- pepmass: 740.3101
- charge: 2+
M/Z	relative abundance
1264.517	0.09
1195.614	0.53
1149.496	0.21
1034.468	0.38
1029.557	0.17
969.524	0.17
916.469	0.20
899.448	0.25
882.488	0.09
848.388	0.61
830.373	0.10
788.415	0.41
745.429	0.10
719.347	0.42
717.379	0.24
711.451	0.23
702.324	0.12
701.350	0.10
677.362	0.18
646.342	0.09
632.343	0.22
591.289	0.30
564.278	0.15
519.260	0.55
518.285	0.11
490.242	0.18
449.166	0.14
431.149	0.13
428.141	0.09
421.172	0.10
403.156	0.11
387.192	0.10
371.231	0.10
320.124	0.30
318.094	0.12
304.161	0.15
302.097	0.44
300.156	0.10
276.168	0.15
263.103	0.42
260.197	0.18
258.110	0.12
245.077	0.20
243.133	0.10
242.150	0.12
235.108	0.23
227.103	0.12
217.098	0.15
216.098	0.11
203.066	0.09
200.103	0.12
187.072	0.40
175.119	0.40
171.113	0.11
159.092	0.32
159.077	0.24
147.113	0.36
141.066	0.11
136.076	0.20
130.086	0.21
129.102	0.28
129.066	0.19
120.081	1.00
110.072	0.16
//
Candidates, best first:
* AGSDDWEQTWER 99%
Mods: none
Calculated monoisotopic mass: 1478.6062 Da
Precursor error: -0.4 ppm
Share of listed intensity explained: 27%
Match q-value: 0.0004
Peaks accounted for:
129.066  b2
159.092  W immonium
175.119  y1
216.098  b3
304.161  y2
318.094  int. SDD
428.141  b5-H2O
490.242  y3
591.289  y4
702.324  y5-NH3
719.347  y5
830.373  y6-H2O
848.388  y6
1034.468  y7
1149.496  y8
1264.517  y9

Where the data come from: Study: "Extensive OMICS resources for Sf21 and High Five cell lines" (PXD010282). The study covers Spodoptera frugiperda and Trichoplusia ni. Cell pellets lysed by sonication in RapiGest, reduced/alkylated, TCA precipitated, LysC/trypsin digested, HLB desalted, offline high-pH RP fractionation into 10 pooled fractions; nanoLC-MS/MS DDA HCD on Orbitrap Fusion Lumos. Sample conditions: strain: Sf21; material: cells; extract: tryptic peptides, high pH reversed-phase prefractionated; method: MaxQuant Andromeda peak list, HCD FTMS. The peptides come from proteins digested with trypsin. The peak lists were processed by MaxQuant, which moves fragments of known charge to their 1+ m/z.